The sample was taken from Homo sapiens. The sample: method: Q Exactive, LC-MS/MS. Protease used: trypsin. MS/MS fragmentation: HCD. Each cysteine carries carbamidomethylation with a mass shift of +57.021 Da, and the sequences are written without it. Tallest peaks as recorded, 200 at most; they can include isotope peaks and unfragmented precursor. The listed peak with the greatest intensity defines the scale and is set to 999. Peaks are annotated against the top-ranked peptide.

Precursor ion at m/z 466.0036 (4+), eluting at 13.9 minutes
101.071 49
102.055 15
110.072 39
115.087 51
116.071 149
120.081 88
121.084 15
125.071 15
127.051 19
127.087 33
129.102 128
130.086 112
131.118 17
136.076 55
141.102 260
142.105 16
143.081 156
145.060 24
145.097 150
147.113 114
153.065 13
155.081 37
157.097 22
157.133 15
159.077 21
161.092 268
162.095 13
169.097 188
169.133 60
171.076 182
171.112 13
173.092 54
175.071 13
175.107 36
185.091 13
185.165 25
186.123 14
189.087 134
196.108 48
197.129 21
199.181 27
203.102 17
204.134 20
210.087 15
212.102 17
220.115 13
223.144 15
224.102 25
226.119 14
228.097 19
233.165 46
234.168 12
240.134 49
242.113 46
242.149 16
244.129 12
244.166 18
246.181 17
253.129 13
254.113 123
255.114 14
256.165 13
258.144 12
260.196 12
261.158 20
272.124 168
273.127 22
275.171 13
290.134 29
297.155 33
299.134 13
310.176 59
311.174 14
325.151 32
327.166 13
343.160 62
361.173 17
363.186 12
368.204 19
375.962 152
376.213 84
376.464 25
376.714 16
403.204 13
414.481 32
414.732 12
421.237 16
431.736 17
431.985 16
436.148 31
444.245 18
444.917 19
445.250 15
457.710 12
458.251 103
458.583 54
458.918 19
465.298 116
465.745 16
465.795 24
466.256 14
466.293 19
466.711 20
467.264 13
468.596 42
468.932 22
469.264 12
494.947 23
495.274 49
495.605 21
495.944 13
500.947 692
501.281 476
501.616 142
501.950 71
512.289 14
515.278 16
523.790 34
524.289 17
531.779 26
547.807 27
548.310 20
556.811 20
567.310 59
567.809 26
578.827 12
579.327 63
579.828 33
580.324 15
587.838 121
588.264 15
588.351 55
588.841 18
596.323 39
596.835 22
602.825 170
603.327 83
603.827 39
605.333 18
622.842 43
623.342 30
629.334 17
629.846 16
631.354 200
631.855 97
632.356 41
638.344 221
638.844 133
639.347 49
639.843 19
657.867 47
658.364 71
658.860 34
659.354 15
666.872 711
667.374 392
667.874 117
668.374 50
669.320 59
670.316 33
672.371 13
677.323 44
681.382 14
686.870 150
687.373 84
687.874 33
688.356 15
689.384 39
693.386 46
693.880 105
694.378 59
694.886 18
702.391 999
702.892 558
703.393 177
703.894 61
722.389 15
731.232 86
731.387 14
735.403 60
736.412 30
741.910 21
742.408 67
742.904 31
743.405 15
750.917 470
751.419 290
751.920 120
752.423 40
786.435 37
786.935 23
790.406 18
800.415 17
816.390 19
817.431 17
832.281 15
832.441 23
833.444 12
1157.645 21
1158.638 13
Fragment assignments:
102.055 → Imm-E
115.087 → internal-AA-CO
129.102 → y1-H2O
130.086 → y1-NH3
136.076 → Imm-Y
141.102 → internal-AP-CO
142.105 → internal-AP-CO M+1
143.081 → internal-AA
145.097 → internal-TA-CO
147.113 → y1
155.081 → internal-TA-H2O
157.097 → internal-SP-CO
159.077 → internal-AS
161.092 → a2
162.095 → a2 M+1
169.097 → internal-AP
171.076 → b2-H2O
173.092 → internal-TA
185.091 → internal-SP
189.087 → b2
212.102 → internal-PN
220.115 → y3^2
240.134 → internal-APA
272.124 → b3-H2O
273.127 → b3-H2O M+1
290.134 → b3
299.134 → internal-SPN
310.176 → y2
327.166 → internal-PAAS
343.160 → b4-H2O
361.173 → b4
421.237 → y10^3
444.917 → y11^3
445.250 → y11^3 M+1
468.596 → y12^3
468.932 → y12^3 M+1
469.264 → y12^3 M+2
500.947 → y13^3
501.281 → y13^3 M+1
501.616 → y13^3 M+2
501.950 → y13^3 M+3
578.827 → y9-H2O^2
579.327 → y9-NH3^2
579.828 → y9-NH3^2 M+1
587.838 → y9^2
622.842 → y10-NH3^2
623.342 → y10-NH3^2 M+1
631.354 → y10^2
631.855 → y10^2 M+1
632.356 → y10^2 M+2
657.867 → y11-H2O^2
658.364 → y11-NH3^2
658.860 → y11-NH3^2 M+1
666.872 → y11^2
667.374 → y11^2 M+1
667.874 → y11^2 M+2
668.374 → y11^2 M+3
669.320 → b8-H2O
693.386 → y12-H2O^2
693.880 → y12-NH3^2
694.378 → y12-NH3^2 M+1
694.886 → y12-NH3^2 M+2
702.391 → y12^2
702.892 → y12^2 M+1
703.393 → y12^2 M+2
703.894 → y12^2 M+3
741.910 → y13-H2O^2
742.408 → y13-NH3^2
742.904 → y13-NH3^2 M+1
743.405 → y13-NH3^2 M+2
750.917 → y13^2
751.419 → y13^2 M+1
751.920 → y13^2 M+2
752.423 → y13^2 M+3
786.435 → y14^2
786.935 → y14^2 M+1
1157.645 → y9-NH3
Peptide call: TSTAPAASPNVRRLEYK
Certainty: 0.99
PTMs: none | Backbone bonds with an ion: 10 of 16 | Source protein: Pyruvate carboxylase, mitochondrial (PC, P11498) | Position in protein: 19-35 | Neutral mass: 1859.985 Da